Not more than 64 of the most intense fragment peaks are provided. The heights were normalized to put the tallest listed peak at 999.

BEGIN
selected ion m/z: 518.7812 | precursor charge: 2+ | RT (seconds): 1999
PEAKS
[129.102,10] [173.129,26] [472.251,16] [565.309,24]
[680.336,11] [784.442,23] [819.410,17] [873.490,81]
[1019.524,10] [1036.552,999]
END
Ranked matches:
1. SIRDGVRAY (90%)
Modifications: none
Calculated monoisotopic mass: 1035.5461 Da
Intensity explained: 92%
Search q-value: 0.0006
Source protein: Quinone oxidoreductase-like protein 1 (CRYZL1, O95825)
Protein's organism: Homo sapiens
Measured neutral mass: 1035.548 Da
Stretches of unproven order: S1-R3, G5-R7, A8-Y9
Ion assignments: y5 565.31 | y6 680.34 | b4 472.25 | b7 784.44 | y7-NH3 819.41 | a2 173.13 | p 1036.55

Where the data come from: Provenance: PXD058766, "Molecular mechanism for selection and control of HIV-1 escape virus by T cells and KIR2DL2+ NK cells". The study's record names Homo sapiens and Human immunodeficiency virus 1. Experimental condition: strain: CD4.221-C*12:02; material: B lymphoblastoid cells; treatment: HIV-1 NL4-3 PolV472A infection; genotype: virus Pol V472A mutant; time: 3 days post infection; extract: HLA class I peptides (W6/32 immunoprecipitation); fraction: odd fraction pool. Digestion: none; peptides measured without protease treatment. Spectrometer: Q Exactive HF.